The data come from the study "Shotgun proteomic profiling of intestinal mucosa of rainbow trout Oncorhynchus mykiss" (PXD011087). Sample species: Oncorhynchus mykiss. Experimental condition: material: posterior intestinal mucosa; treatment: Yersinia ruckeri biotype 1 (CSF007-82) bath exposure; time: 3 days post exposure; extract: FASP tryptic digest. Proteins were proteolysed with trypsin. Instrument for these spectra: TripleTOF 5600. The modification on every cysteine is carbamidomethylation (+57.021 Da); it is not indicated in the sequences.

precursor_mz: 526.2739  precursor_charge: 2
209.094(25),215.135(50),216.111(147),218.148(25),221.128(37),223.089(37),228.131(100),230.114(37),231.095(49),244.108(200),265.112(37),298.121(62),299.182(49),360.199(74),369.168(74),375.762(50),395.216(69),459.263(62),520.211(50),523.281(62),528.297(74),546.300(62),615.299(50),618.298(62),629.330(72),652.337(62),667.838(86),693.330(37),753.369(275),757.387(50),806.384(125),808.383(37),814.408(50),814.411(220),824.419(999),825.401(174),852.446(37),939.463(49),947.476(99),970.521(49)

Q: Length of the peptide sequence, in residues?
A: It has 9 residues.

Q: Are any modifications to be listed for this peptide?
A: None to report.

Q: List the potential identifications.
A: NIATEQTFK [confident]

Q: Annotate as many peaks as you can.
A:
ion	m/z
b2	228.13
y4	523.28
y6	753.37
y7-H2O	806.38